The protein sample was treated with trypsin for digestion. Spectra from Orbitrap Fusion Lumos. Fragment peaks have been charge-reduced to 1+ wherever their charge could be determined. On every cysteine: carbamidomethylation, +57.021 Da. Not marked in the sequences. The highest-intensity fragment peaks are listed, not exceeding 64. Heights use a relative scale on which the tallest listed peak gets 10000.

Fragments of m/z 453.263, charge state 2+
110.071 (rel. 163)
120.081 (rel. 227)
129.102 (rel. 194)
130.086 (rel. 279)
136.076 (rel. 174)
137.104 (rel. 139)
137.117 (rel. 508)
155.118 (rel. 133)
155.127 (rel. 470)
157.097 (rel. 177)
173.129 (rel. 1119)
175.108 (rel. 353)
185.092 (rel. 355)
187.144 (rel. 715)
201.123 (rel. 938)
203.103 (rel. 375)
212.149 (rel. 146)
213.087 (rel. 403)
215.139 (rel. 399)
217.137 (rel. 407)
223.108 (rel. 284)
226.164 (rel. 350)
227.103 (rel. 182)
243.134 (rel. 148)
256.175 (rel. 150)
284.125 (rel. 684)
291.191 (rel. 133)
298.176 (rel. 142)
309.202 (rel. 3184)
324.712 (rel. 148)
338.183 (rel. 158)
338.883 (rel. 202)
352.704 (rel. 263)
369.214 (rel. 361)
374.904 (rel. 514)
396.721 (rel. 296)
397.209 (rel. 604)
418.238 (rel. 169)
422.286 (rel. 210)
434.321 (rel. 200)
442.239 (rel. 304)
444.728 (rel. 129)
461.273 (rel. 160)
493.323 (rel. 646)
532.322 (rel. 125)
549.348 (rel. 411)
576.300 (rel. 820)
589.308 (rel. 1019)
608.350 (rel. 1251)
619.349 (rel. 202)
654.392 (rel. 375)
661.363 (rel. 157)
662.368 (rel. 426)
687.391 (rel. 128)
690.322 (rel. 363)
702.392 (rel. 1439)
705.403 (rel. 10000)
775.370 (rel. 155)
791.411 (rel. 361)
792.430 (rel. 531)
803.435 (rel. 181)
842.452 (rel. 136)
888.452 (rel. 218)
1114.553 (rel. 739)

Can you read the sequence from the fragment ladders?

Precursor (2+) at m/z 453.263: neutral mass 904.511 Da.

y ladder, starting at 19.018 for water plus a proton, read from the C-terminus:
y1 155.127: +136.109 = K(+8.01)
y2 212.149: +57.022 = G
y3 309.202: +97.053 = P
y4 422.286: +113.084 = L/I
y5 493.323: +71.037 = A
y6 608.350: +115.027 = D
y7 705.403: +97.053 = P
y8 792.430: +87.027 = S
From the end of the y ladder to the whole peptide (MH+): 113.09 = L/I

The b series goes from the N-terminus, and its starting value is a proton (1.007):
b2 201.123: +200.116 = a gap that fits L/I + S, or T + V (order open)
b3 298.176: +97.053 = P

Match = LSPDAIPGK(+8.01), mass (calc.) = 904.511 Da. These steps cannot tell L from I.

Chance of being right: 0.99
Annotation:
137.117 → y1-H2O
155.127 → y1
157.097 → int(SP-CO)
173.129 → a2
185.092 → int(SP)
201.123 → b2
212.149 → y2
213.087 → int(PD)
284.125 → int(PDA)
291.191 → y3-H2O
298.176 → b3
309.202 → y3
396.721 → y8^2+
397.209 → int(PDAI)
422.286 → y4
493.323 → y5
608.350 → y6
687.391 → y7-H2O
705.403 → y7
792.430 → y8